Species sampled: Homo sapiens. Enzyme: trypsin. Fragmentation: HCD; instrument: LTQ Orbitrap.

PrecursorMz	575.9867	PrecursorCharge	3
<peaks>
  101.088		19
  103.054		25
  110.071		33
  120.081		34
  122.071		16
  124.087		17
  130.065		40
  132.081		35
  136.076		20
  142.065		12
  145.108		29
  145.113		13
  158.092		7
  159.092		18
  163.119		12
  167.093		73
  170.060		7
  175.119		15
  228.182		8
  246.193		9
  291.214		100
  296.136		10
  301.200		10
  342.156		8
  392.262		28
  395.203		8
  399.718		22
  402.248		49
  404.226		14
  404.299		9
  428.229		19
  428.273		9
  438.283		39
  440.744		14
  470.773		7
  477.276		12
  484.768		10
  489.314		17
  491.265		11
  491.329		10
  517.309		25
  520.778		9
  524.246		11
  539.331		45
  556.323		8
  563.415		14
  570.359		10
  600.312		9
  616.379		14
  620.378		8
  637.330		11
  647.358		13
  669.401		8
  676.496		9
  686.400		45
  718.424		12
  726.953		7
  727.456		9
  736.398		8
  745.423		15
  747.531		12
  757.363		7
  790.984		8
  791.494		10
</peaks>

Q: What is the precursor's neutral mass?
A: It comes to 1724.938 Da, via (m/z − 1.00728) × 3.

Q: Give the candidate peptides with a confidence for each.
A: (+144.10)-TTGIVETH(+57.02)FTFK(+144.10)
Est. probability: 0.90
Alternative assignments: nothing close

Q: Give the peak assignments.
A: 291.21: y1 | 438.28: y2 | 539.33: y3 | 686.40: y4 | 440.74: y5++ | 491.27: y6++ | 404.23: b3 | 517.31: b4 | 616.38: b5 | 745.42: b6 | 520.78: b8++ | 489.31: a4 | 524.25: int VETH(+57.02) | 110.07: imm H | 120.08: imm F | 145.11: tag ion

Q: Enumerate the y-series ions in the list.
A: y1, y2, y3, y4, y5 and y6.